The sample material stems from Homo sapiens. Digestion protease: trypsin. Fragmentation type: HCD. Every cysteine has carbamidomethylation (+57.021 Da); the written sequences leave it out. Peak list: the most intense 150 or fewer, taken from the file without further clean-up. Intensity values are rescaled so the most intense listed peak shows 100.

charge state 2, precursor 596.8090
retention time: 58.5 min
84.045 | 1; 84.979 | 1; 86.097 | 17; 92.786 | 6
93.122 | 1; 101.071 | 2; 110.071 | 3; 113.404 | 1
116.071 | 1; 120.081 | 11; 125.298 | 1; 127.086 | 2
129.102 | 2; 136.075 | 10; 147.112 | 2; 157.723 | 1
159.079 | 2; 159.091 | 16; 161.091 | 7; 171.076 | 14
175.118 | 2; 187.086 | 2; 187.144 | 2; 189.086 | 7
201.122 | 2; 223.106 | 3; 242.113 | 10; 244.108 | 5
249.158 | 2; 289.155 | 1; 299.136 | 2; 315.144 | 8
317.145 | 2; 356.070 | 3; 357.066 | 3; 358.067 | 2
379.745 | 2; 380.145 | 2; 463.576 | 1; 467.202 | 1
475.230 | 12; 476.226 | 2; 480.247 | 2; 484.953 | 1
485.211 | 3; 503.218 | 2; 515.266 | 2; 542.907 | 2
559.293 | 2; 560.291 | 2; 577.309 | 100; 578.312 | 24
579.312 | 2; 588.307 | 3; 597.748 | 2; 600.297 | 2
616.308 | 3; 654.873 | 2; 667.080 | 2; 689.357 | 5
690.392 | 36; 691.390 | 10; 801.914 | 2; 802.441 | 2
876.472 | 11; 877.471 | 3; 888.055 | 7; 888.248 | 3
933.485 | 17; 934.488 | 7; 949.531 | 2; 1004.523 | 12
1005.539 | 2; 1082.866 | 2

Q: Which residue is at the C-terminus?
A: Arginine [R].

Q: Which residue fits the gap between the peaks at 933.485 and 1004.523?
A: Between the peaks lies a gap of 71.038, matching alanine (A), for which the residue mass is 71.037.

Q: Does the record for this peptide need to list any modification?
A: Yes (methylation on R11).

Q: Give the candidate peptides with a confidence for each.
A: TSAGWLPSFGR[+14.0157], 0.99

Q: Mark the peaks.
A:
| m/z | ion |
|---|---|
| 86.097 | imm. L/I |
| 120.081 | imm. F |
| 159.091 | imm. W |
| 161.091 | a2 |
| 171.076 | b2-H2O |
| 189.086 | b2 |
| 242.113 | b3-H2O |
| 244.108 | internal GW |
| 289.155 | y5^2+ |
| 299.136 | b4-H2O |
| 315.144 | internal AGW |
| 317.145 | b4 |
| 475.230 | a5 |
| 480.247 | y4 |
| 485.211 | b5-H2O |
| 503.218 | b5 |
| 559.293 | y5-H2O |
| 577.309 | y5 |
| 578.312 | y5 isotope |
| 579.312 | y5 2nd isotope |
| 588.307 | a6 |
| 616.308 | b6 |
| 690.392 | y6 |
| 691.390 | y6 isotope |
| 876.472 | y7 |
| 877.471 | y7 isotope |
| 933.485 | y8 |
| 934.488 | y8 isotope |
| 1004.523 | y9 |